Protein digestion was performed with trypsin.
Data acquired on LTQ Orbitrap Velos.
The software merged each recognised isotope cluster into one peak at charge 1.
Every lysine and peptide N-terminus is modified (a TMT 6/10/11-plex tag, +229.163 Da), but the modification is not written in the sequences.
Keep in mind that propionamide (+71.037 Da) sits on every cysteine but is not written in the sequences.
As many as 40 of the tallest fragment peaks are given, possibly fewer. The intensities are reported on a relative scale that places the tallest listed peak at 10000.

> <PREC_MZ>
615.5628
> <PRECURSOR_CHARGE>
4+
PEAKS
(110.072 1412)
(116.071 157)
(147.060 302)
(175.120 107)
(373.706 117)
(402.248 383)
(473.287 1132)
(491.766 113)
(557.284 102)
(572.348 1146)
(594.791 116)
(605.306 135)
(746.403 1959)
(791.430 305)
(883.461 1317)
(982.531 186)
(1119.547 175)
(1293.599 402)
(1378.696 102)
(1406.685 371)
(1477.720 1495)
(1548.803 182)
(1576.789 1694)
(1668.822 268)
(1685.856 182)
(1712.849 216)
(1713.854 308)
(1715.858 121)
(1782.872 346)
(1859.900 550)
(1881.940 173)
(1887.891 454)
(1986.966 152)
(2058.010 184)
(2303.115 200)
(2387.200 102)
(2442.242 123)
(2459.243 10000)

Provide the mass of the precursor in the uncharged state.
2458.222 Da, calculated as (m/z − 1.00728) × 4.

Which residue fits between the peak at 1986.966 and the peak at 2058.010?
Observed 71.044, residue mass 71.037, matched to alanine (A).

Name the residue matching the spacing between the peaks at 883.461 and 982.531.
Peak-to-peak difference 99.070; matches valine (V), residue mass 99.068.

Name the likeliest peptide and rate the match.
1) FREEPGCCIAVHCVAGLGR: 99%

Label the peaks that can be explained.
110.072 [imm(H)]; 175.120 [y1]; 373.706 [y7^2]; 402.248 [y4]; 473.287 [y5]; 491.766 [y9^2]; 746.403 [y7]; 791.430 [b4]; 883.461 [y8]; 982.531 [y9]; 1119.547 [b7]; 1293.599 [b8]; 1378.696 [a9]; 1406.685 [b9]; 1477.720 [b10]; 1548.803 [a11]; 1576.789 [b11]; 1668.822 [y15]; 1685.856 [a12]; 1713.854 [b12]; 1859.900 [a13]; 1887.891 [b13]; 1986.966 [b14]; 2058.010 [b15]; 2459.243 [precursor]

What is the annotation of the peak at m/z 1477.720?
The m/z 1477.720 peak is b10, meaning the first 10 residues (FREEPGCCIA), charge 1+.

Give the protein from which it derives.
Protein tyrosine phosphatase type IVA 1 (Ptp4a1, Q63739), residues 92 to 110.

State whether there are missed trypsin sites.
1: after R2.